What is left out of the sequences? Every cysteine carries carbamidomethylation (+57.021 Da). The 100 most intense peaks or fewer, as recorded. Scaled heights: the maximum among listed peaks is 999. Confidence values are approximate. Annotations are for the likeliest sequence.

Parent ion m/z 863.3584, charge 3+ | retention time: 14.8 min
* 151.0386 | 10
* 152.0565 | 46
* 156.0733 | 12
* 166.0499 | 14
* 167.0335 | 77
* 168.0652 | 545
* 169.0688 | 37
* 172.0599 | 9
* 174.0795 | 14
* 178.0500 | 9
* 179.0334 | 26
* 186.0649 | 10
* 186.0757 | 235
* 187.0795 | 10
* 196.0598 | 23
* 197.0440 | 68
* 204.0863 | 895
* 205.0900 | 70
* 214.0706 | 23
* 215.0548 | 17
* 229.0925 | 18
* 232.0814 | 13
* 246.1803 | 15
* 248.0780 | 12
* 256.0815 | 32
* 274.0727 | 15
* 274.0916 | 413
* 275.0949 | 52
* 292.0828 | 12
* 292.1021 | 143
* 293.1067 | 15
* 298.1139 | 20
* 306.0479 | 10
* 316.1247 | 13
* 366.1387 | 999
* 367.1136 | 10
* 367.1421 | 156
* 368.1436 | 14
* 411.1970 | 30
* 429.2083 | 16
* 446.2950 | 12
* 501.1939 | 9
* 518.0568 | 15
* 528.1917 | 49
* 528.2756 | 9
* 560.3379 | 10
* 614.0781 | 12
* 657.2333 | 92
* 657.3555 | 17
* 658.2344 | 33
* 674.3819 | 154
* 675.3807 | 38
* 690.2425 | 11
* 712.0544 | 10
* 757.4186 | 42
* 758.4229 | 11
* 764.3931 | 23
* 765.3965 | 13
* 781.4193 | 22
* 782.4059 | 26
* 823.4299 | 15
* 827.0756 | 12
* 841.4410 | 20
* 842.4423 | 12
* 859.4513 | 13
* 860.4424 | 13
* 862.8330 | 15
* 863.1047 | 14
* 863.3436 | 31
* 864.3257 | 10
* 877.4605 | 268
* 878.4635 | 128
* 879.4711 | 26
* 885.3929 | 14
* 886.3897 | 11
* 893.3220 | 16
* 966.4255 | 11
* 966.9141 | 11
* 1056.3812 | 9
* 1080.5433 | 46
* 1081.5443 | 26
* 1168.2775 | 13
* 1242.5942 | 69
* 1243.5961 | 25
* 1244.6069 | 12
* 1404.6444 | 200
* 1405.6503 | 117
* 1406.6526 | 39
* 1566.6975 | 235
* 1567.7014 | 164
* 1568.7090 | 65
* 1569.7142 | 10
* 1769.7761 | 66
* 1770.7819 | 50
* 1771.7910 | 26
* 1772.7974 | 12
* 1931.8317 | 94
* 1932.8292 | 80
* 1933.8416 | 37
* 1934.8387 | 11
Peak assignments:
| m/z | ion |
|---|---|
| 246.18 | y2 +VK |
| 446.30 | y4 +LS |
| 229.09 | b3 +GGN |
| 429.21 | b5 +LS |
| 411.20 | b5-H2O |
| 168.07 | oxonium HexNAc-2H2O |
| 186.08 | oxonium HexNAc-H2O |
| 204.09 | oxonium HexNAc |
| 274.09 | oxonium NeuAc-H2O |
| 292.10 | oxonium NeuAc |
| 366.14 | oxonium HexHexNAc |
| 528.19 | oxonium Hex2HexNAc |
| 657.23 | oxonium HexHexNAcNeuAc |
| 674.38 | Y0 |
| 877.46 | Y1 |
| 1080.54 | Y2 |
| 1242.59 | Y3 |
| 1404.64 | Y4 |
| 1566.70 | Y5 |
| 169.07 | oxonium HexNAc-2H2O M+1 |
| 187.08 | oxonium HexNAc-H2O M+1 |
| 205.09 | oxonium HexNAc M+1 |
| 275.09 | oxonium NeuAc-H2O M+1 |
| 293.11 | oxonium NeuAc M+1 |
| 367.14 | oxonium HexHexNAc M+1 |
| 368.14 | oxonium HexHexNAc M+2 |
| 658.23 | oxonium HexHexNAcNeuAc M+1 |
| 675.38 | Y0 M+1 |
| 878.46 | Y1 M+1 |
| 879.47 | Y1 M+2 |
| 1081.54 | Y2 M+1 |
| 1243.60 | Y3 M+1 |
| 1244.61 | Y3 M+2 |
| 1405.65 | Y4 M+1 |
| 1406.65 | Y4 M+2 |
| 1567.70 | Y5 M+1 |
| 1568.71 | Y5 M+2 |
| 1569.71 | Y5 M+3 |
Leading candidate: GGN[+1913.6770]LSVK (0.90)
PTMs: an N-glycan of composition HexNAc4Hex5NeuAc1 on N3; Molecular formula: C101H170N14O63; Mass error: +0.2 ppm; Matched intensity: 80%; Bonds covered: 2 of 6

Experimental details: Peptides were produced with trypsin as the protease. The data were collected using HCD fragmentation.